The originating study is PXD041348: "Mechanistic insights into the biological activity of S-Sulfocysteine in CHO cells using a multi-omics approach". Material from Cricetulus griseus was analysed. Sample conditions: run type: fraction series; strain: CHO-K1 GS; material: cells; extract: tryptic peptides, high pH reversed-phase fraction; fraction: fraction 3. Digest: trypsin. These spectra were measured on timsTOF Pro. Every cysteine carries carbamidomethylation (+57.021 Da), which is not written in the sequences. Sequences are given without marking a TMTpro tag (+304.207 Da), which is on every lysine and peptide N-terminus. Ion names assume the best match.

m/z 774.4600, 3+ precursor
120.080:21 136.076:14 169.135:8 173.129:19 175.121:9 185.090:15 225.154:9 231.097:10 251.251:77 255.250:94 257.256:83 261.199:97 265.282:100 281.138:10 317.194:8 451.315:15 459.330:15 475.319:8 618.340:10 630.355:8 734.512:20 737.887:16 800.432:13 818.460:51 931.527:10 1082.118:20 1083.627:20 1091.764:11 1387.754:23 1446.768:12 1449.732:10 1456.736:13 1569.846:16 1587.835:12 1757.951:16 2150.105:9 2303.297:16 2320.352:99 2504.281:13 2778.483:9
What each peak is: 451.315 y1 | 734.512 y4 | 818.460 b4 | 1387.754 b9 | 737.887 b10^2+ | 1587.835 b11 | 1757.951 b13 | 1456.736 b10-H2O | 1569.846 b11-H2O
Rank 1: ERLDPETLESLGLIK (confidence 90%)
Mods: only the fixed ones
Formula: C91[13C]14H179N21[15N]4O32
Mass error: +3.6 ppm
Intensity explained: 18%
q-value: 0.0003
Observed mass: 2320.358 Da
Order taken from the database: E1-D4, P5-E9, G12-L13